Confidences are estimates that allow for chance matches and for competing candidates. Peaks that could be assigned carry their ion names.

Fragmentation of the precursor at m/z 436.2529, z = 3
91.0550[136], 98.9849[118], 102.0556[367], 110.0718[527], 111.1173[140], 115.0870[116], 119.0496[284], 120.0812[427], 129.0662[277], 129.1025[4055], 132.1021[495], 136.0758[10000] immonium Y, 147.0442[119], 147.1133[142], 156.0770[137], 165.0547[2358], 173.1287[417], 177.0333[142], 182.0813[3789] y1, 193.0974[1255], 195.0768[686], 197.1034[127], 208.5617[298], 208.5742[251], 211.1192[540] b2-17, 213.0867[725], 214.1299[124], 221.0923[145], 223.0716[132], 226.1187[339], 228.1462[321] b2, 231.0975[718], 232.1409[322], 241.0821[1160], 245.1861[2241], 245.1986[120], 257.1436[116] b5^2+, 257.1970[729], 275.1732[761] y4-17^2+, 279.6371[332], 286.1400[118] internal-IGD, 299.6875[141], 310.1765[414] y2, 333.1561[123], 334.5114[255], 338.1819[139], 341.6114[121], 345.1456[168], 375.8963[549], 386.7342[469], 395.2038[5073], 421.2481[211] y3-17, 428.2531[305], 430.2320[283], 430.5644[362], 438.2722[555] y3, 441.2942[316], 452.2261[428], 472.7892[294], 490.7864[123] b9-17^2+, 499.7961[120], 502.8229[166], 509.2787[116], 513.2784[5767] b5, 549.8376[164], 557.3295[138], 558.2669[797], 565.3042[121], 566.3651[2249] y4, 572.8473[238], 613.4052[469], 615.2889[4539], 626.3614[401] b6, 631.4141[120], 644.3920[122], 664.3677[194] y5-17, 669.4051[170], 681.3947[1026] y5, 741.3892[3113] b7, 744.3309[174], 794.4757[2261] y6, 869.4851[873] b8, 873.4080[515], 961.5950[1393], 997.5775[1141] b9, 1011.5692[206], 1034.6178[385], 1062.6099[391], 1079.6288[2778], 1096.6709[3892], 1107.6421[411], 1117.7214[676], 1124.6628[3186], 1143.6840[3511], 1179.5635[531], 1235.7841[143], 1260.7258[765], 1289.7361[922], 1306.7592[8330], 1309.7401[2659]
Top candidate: ARIGDLDKKKY
Estimated confidence: 99%
Modifications: none | Monoisotopic mass: 1305.7405 Da | Precursor error: -2.8 ppm | Backbone bonds with an ion: 7 of 10 | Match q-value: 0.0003 | Protein match: Gamma-aminobutyric acid receptor-associated protein (GABARAP, O95166)

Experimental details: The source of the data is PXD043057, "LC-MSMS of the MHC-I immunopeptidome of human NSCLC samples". Organism of origin: Homo sapiens. Conditions of this sample: material: lung tumor tissue; clinical group: non-small cell lung carcinoma; extract: MHC class I immunoprecipitation (W6/32), eluted peptides. No enzymatic digestion preceded the measurement of these peptides. MS instrument: orbitrap.